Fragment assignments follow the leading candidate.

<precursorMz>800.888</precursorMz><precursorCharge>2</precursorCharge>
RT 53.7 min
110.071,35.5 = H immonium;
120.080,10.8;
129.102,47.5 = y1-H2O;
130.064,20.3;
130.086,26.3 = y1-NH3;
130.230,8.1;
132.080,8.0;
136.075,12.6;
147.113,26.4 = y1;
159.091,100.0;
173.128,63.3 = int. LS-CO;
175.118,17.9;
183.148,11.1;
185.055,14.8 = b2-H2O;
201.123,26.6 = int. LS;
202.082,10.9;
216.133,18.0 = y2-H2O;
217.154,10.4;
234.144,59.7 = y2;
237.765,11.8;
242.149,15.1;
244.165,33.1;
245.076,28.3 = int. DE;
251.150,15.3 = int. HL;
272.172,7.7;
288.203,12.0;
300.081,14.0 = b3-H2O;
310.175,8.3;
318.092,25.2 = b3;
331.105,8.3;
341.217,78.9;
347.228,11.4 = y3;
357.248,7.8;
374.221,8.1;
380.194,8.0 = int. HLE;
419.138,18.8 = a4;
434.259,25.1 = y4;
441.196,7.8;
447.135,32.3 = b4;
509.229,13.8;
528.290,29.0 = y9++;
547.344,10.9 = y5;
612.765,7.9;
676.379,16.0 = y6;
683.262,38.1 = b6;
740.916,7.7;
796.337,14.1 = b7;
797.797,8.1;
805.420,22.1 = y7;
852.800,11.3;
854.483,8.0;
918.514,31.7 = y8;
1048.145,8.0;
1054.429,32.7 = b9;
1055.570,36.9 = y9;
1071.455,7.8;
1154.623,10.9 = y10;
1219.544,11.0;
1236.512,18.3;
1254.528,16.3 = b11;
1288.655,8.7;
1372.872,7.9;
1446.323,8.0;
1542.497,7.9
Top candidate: DSDEVHLEELSLSK (confidence 0.99)
Mods: none
Elemental formula: C67H109N17O28
Calculated mass: 1599.7628 Da
Explained intensity: 58%
From protein: Lymphocyte-specific protein 1 (LSP1, P33241)
Protein positions: 129-142
Organism: Homo sapiens
Precursor neutral mass: 1599.761 Da

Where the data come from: The sample was taken from Homo sapiens. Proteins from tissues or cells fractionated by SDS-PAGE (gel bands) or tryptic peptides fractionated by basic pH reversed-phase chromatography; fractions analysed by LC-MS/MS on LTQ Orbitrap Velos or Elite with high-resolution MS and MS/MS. Sample details: clinical group: histologically normal; time: adult; material: B cells; extract: basic reversed-phase peptide fractionation; method: basic reversed-phase fractionation, LTQ Orbitrap Elite; fraction: 19. The technique used to fragment the peptides was HCD.